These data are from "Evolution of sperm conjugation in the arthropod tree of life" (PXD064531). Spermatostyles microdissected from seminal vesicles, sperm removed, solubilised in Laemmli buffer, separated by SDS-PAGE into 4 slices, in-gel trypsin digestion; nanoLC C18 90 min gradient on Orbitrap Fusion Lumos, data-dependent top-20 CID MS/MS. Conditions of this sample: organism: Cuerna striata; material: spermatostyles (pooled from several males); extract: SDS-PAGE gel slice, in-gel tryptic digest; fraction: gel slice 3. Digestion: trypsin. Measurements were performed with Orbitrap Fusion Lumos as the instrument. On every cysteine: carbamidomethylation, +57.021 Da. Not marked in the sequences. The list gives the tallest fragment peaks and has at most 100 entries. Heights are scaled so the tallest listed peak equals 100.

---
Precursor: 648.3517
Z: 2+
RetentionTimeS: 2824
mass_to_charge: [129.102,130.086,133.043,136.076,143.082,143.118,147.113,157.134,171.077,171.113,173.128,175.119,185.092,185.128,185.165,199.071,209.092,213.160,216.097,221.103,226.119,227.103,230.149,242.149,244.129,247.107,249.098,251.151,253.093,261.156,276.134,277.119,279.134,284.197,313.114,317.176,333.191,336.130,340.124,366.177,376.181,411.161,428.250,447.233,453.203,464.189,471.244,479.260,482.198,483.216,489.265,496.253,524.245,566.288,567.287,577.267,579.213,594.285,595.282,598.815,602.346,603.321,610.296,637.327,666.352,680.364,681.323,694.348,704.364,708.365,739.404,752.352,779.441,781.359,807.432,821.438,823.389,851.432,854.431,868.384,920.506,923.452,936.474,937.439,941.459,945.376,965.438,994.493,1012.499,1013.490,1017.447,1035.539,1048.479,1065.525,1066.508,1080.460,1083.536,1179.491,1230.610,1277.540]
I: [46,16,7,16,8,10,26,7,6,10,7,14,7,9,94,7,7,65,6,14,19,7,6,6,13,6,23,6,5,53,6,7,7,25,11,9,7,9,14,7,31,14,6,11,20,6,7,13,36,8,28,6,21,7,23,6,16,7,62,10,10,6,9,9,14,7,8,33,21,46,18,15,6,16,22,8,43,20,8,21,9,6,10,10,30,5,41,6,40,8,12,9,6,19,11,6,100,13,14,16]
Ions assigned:
* 147.113 = y1
* 261.156 = y2
* 376.181 = y3
* 489.265 = y4
* 602.346 = y5
* 739.404 = y6
* 854.431 = y7
* 941.459 = y8
* 471.244 = y8(2+)
* 1012.499 = y9
* 1083.536 = y10
* 598.815 = y11(2+)
* 213.160 = b2
* 284.197 = b3
* 694.348 = b7
* 807.432 = b8
* 920.506 = b9
* 1035.539 = b10
* 129.102 = y1-H2O
* 130.086 = y1-NH3
* 244.129 = y2-NH3
* 923.452 = y8-H2O
* 994.493 = y9-H2O
* 1065.525 = y10-H2O
* 1066.508 = y10-NH3
* 566.288 = b11-H2O(2+)
* 185.165 = a2
* 666.352 = a7
* 779.441 = a8
* 143.082 = int(AA)
* 157.134 = int(LA-CO)
* 185.128 = int(LA)
* 251.151 = int(HI)
* 253.093 = int(DH)
* 340.124 = int(SDH)
* 366.177 = int(DHI)
* 411.161 = int(ASDH)
* 479.260 = int(DHII)
Best hit: VLAASDHIIN[+0.9840]NK
How sure: secure, 99%
PTMs: deamidation on N10
Molecular formula: C56H94N16O19
Calculated monoisotopic mass: 1294.6881 Da
Error: +0.6 ppm
Cleavages seen: 11 of 11
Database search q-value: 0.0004
Observed mass: 1294.689 Da
Order not fixed by the main ion series: none